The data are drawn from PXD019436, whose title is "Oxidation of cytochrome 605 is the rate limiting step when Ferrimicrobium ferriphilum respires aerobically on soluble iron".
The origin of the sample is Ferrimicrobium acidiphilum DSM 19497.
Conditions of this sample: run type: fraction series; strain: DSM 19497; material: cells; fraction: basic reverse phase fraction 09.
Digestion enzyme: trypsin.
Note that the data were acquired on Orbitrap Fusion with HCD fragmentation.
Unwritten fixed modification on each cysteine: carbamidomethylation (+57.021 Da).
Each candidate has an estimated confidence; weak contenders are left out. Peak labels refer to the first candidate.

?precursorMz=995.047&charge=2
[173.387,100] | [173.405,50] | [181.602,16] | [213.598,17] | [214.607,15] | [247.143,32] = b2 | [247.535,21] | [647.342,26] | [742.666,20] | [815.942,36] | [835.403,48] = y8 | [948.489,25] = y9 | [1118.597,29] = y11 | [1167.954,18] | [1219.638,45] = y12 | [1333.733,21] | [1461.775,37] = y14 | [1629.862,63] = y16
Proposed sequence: FVIPAELTGLLATMGQATR - fairly high
Modified residues: none | Matched intensity: 45% | Bond coverage: 7 of 18 | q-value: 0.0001 | Organism: Ferrimicrobium acidiphilum | Measured neutral mass: 1988.079 Da